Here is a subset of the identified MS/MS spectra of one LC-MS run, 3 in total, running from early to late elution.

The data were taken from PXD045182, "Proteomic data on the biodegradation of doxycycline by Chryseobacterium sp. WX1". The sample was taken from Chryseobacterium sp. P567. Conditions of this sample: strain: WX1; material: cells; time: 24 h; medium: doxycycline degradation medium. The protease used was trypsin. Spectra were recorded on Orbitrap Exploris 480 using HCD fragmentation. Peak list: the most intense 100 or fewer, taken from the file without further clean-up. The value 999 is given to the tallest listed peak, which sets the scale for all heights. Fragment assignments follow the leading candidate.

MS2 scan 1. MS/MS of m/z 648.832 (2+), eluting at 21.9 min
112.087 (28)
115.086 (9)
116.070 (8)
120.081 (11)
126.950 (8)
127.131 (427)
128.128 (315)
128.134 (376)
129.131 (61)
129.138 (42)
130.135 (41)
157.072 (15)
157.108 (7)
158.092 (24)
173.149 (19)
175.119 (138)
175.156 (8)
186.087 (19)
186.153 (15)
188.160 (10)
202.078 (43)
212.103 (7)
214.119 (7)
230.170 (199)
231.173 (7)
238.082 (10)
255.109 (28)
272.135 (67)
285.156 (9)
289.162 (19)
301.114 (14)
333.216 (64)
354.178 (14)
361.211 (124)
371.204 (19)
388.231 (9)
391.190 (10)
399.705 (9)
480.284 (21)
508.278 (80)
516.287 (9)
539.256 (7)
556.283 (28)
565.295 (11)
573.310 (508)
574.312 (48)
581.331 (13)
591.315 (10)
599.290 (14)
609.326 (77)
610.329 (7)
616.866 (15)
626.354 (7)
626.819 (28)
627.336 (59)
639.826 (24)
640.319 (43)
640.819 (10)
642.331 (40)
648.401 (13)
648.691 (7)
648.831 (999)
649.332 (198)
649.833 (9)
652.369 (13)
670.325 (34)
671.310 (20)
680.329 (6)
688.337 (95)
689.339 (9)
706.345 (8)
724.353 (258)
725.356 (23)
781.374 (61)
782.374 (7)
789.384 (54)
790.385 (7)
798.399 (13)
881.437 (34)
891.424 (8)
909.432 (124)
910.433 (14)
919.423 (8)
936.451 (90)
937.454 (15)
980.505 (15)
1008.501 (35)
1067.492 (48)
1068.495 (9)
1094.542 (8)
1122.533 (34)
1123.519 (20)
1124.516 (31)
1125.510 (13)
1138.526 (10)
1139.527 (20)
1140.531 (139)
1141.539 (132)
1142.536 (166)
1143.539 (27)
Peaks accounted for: y1 (175.12), y2 (289.16), y3 (388.23), y4 (516.29), y5 (573.31), y6 (688.34), y7 (789.38), y8 (936.45), b1 (361.21), b2 (508.28), b3 (609.33), b4 (724.35), b5 (781.37), b6 (909.43), b7 (1008.50), y1-H2O (157.11), y1-NH3 (158.09), y2-NH3 (272.14), y3-NH3 (371.20), y5-NH3 (556.28), y6-NH3 (671.31), y8-NH3 (919.42), b3-H2O (591.32), b4-H2O (706.35), b6-H2O (891.42), a1 (333.22), a2 (480.28), a3 (581.33), a6 (881.44), a7 (980.51), parent-H2O++ (639.83), parent-NH3++ (640.32), parent++ (648.83), internal GQ (186.09), internal VN (214.12), internal GQV (285.16), internal N(deam)GQ (301.11), R-NH3 immonium (112.09), F immonium (120.08), whole tag (230.17), tag reporter (127.13), tag reporter (128.13), tag reporter (128.13), tag reporter (129.13), tag reporter (129.14), tag reporter (130.14), whole tag isotope (231.17), y5 isotope (574.31), b3 isotope (610.33), parent-NH3++ isotope (640.82), parent++ isotope (649.33), parent++ 2nd isotope (649.83), y6 isotope (689.34), b4 isotope (725.36), b5 isotope (782.37), y7 isotope (790.39), b6 isotope (910.43), y8 isotope (937.45)
Proposed sequence: (tmt)-MFTN(deam)GQVNR (confident)
PTMs: a TMT 6/10/11-plex tag on the N-terminus and deamidation on N4
Bonds covered: 8 of 8

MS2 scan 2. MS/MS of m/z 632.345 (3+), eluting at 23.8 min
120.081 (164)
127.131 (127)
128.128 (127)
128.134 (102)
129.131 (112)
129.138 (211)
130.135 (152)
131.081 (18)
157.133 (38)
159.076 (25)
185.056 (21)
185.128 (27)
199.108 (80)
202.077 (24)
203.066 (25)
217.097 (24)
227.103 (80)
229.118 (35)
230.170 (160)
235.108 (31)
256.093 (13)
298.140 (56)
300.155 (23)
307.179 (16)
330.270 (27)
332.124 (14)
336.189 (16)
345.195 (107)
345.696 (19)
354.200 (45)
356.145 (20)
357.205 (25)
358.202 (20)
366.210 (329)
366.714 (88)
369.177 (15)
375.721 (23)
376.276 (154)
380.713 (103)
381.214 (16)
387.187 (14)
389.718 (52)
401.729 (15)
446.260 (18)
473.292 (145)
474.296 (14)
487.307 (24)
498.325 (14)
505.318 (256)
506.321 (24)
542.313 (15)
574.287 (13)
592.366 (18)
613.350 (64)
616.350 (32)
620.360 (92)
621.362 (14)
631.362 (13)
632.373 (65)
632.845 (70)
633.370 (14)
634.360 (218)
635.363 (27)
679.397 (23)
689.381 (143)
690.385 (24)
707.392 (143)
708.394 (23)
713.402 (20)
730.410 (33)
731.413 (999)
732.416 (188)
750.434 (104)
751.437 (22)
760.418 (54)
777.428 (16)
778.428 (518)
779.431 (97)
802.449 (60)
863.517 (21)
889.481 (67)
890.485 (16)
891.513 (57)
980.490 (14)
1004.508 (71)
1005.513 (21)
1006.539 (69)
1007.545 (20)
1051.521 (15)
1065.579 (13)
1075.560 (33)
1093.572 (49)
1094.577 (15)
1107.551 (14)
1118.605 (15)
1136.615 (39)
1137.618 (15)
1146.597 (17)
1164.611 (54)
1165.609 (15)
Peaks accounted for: y1 (376.28), y2 (505.32), y3 (634.36), y4 (731.41), y4++ (366.21), y5 (802.45), y5++ (401.73), y6 (889.48), y7 (1004.51), b2 (473.29), b3 (620.36), b4 (707.39), b4++ (354.20), b5 (778.43), b5++ (389.72), b6 (891.51), b6++ (446.26), b7 (1006.54), b8 (1093.57), b9 (1164.61), y2-H2O (487.31), y3-H2O (616.35), y4-H2O (713.40), y4-H2O++ (357.21), b4-H2O (689.38), b4-H2O++ (345.20), b5-H2O (760.42), b5-H2O++ (380.71), b8-H2O (1075.56), b9-H2O (1146.60), a1 (330.27), a3 (592.37), a4 (679.40), a5 (750.43), a6 (863.52), a8 (1065.58), a9 (1136.62), internal SA-CO (131.08), internal AI-CO (157.13), internal SA (159.08), internal DS-H2O (185.06), internal AI (185.13), internal PE-CO (199.11), internal DS (203.07), internal FS-H2O (217.10), internal PE (227.10), internal ID (229.12), internal FS (235.11), internal APE (298.14), internal AID (300.16), internal PEE (356.15), internal SAID (387.19), F immonium (120.08), whole tag (230.17), tag reporter (127.13), tag reporter (128.13), tag reporter (128.13), tag reporter (129.13), tag reporter (129.14), tag reporter (130.14), b4-H2O++ isotope (345.70), y4++ isotope (366.71), b5-H2O++ isotope (381.21), b2 isotope (474.30), y2 isotope (506.32), b3 isotope (621.36), y3 isotope (635.36), b4-H2O isotope (690.39), b4 isotope (708.39), y4 isotope (732.42), a5 isotope (751.44), b5 isotope (779.43), y6 isotope (890.49), y7 isotope (1005.51), b7 isotope (1007.55), b8 isotope (1094.58), a9 isotope (1137.62), b9 isotope (1165.61)
Proposed sequence: K(tmt)DFSAIDSAPEEK(tmt) (confident)
PTMs: a TMT 6/10/11-plex tag on K1 and a TMT 6/10/11-plex tag on K13
Bonds covered: 11 of 12

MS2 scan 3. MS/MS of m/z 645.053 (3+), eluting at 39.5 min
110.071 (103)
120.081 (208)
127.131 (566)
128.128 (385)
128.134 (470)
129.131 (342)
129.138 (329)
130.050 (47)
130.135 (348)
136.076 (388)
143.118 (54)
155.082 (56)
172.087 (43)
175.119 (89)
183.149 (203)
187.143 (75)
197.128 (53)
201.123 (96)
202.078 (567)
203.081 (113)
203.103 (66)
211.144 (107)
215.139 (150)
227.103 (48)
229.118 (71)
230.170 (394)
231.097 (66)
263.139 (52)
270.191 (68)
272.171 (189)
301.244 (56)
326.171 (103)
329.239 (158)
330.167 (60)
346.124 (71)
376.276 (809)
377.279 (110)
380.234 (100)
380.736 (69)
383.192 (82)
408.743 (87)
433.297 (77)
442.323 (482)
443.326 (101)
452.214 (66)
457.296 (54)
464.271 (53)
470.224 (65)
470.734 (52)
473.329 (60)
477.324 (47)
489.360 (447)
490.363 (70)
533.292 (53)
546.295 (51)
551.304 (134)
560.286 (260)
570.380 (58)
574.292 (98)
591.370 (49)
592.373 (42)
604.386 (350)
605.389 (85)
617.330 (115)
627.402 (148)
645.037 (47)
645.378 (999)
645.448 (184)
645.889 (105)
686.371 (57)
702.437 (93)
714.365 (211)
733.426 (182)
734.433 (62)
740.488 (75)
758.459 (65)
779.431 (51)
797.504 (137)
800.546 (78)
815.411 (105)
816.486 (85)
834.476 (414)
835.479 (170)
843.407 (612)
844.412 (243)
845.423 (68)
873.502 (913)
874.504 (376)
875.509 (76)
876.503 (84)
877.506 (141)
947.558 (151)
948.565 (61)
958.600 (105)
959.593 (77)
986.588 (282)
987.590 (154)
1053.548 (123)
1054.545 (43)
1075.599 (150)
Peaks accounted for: y1 (376.28), y2 (489.36), y3 (604.39), y4 (733.43), y5 (834.48), y6 (947.56), b1 (329.24), b2 (442.32), b4 (702.44), b6 (816.49), b7 (873.50), b8 (986.59), a1 (301.24), internal TED (346.12), Y immonium (136.08), whole tag (230.17), tag reporter (127.13), tag reporter (128.13), tag reporter (128.13), tag reporter (129.13), tag reporter (129.14), tag reporter (130.14), y1 isotope (377.28), b2 isotope (443.33), y2 isotope (490.36), y3 isotope (605.39), y4 isotope (734.43), y5 isotope (835.48), b7 isotope (874.50), b7 2nd isotope (875.51), y6 isotope (948.57), b8 isotope (987.59)
Proposed sequence: (tmt)-VIPYGGGIITEDIK(tmt) (confident)
PTMs: a TMT 6/10/11-plex tag on the N-terminus and a TMT 6/10/11-plex tag on K14
Bonds covered: 11 of 13